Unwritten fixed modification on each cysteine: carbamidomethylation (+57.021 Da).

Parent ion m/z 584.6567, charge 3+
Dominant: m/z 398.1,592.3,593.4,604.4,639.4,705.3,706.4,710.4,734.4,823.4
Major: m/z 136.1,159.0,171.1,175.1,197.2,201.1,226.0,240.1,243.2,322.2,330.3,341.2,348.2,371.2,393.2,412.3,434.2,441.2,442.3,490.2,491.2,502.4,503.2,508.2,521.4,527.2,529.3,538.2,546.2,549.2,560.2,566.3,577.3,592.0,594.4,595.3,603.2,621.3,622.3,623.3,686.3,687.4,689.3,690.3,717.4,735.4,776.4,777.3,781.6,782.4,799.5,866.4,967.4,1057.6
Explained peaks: 175.1 (y1 +R); 322.2 (y2 +F); 393.2 (y3 +A); 197.2 (y3 2+); 521.4 (y4 +Q); 592.3 (y5 +A); 705.3 (y6 +I); 776.4 (y7 +A); 566.3 (y10 2+ +INQ); 508.2 (b4); 621.3 (b5 +I); 734.4 (b6 +I); 503.2 (y4-H2O); 490.2 (b4-H2O); 603.2 (b5-H2O); 717.4 (b6-NH3); 622.3 (b5 isotope); 706.4 (y6 isotope); 735.4 (b6 isotope)
Leading candidate: QHLEIINQAIAQAFR, confident
Modified residues: none; Chemical formula: C78H126N24O22; Calculated mass: 1750.9479 Da; Share of listed intensity explained: 37%; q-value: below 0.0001; Protein: tRNA N6-adenosine threonylcarbamoyltransferase (tsaD, Q115B3); Order not fixed by the main ion series: Q1-E4, N7-Q8

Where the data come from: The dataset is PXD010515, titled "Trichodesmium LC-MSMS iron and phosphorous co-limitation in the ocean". Sampled organism(s): Trichodesmium erythraeum IMS101. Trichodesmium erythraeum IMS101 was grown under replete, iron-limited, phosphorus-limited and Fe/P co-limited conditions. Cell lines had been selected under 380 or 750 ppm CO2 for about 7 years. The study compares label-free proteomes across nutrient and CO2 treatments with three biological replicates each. Sample conditions: strain: IMS101. Enzyme used for proteolysis: trypsin. Run on Orbitrap Fusion. MS2 resolution: low (0.5 m/z tolerance).